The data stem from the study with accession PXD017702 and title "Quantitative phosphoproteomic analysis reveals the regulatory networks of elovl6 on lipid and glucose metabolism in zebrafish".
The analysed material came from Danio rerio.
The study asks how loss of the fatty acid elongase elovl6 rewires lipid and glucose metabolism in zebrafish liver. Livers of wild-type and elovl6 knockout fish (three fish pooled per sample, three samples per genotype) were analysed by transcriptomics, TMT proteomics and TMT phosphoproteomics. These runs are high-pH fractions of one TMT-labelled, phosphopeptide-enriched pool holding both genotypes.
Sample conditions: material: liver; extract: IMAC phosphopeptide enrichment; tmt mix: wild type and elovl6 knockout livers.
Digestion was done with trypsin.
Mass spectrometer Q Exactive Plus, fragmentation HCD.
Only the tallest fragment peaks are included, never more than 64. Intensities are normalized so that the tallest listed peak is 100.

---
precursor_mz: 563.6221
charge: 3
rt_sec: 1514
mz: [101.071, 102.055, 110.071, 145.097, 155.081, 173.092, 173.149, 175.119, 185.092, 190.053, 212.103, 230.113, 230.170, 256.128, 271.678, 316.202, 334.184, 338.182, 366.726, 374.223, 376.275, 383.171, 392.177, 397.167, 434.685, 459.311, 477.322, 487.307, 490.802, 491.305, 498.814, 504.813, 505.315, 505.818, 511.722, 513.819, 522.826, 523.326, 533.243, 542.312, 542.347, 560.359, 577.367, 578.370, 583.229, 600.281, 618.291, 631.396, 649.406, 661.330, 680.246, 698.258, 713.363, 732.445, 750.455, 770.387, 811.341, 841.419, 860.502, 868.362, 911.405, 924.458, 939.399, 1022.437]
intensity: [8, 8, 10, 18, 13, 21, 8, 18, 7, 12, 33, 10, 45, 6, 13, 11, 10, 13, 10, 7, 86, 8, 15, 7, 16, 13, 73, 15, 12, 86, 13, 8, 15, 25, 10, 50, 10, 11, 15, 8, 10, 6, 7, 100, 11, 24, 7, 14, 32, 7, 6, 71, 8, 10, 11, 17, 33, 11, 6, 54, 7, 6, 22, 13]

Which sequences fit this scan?
(tmt)-S(ph)GEDIGATATTK(tmt) (0.99)

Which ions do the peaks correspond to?
y_1 376.275 | y_2 477.322 | y_3 578.370 | y_4 649.406 | y_5 750.455 | b_1 397.167 | b_3 583.229 | b_4 698.258 | b_5 811.341 | b_6 868.362 | b_7 939.399 | y_2-H2O 459.311 | y_3-H2O 560.359 | y_4-H2O 631.396 | y_4-H2O++ 316.202 | y_5-H2O 732.445 | y_5-H2O++ 366.726 | y_7-H2O 860.502 | b_4-H3PO4 600.281 | b_4-H2O 680.246 | b_5-H3PO4 713.363 | b_6-H3PO4 770.387 | b_7-H3PO4 841.419 | b_8-H2O 1022.437 | a_7 911.405 | int(AT-CO) 145.097 | int(AT-H2O) 155.081 | int(AT) 173.092 | int(GAT-H2O) 212.103 | int(GAT) 230.113 | imm(E) 102.055 | intact tag 230.170

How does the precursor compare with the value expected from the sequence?
+0.5 ppm, based on a calculated m/z of 563.6218.

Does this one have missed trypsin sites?
No.